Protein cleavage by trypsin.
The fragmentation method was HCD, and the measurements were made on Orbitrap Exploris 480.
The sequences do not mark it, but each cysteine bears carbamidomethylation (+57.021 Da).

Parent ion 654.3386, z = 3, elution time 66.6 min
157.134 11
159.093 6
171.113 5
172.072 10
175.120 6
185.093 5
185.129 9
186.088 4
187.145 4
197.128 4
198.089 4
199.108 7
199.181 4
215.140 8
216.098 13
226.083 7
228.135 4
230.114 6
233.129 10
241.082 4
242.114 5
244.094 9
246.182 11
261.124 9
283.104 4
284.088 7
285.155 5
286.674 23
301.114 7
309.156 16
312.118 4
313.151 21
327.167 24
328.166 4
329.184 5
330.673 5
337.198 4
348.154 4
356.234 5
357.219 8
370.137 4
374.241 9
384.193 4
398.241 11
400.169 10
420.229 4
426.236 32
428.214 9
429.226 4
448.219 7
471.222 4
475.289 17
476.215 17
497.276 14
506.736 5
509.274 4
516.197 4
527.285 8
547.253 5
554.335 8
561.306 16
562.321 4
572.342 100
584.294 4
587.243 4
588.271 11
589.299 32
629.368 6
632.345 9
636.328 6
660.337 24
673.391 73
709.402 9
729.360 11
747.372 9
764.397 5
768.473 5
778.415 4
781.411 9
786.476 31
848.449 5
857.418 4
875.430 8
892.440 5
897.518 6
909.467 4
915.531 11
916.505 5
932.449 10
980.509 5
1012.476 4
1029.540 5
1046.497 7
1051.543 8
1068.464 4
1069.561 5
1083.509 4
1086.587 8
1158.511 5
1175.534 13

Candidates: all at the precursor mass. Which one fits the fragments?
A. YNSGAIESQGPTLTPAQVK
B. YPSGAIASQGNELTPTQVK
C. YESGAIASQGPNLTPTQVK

B.

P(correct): 0.95
Marked peaks:
157.134: int. AI-CO
171.113: int. TP-CO
172.072: int. GN
185.093: int. PS
185.129: int. AI
186.088: int. QG
187.145: int. LT-CO
197.128: int. LT-H2O
198.089: int. SQ-H2O
199.108: int. TP
215.140: int. LT
216.098: int. SQ
226.083: int. NE-H2O
228.135: int. QV
230.114: int. TQ
233.129: a2
242.114: int. PSG
244.094: int. NE
246.182: y2
261.124: b2
283.104: int. GNE-H2O
286.674: y5^2
301.114: int. GNE
309.156: int. PTQ-H2O
313.151: int. PSGA
327.167: int. PTQ
329.184: int. TQV
337.198: y6^2
348.154: b3
374.241: y3
426.236: int. PTQV
428.214: int. TPTQ
448.219: a5
475.289: y4
476.215: b5
497.276: int. PSGAIA
554.335: y5-H2O
561.306: a6
572.342: y5
589.299: b6
632.345: a7
660.337: b7
673.391: y6
729.360: b8-H2O
747.372: b8
786.476: y7
857.418: b9-H2O
875.430: b9
932.449: b10
1046.497: b11
1069.561: y10-NH3
1086.587: y10
1158.511: b12-NH3
1175.534: b12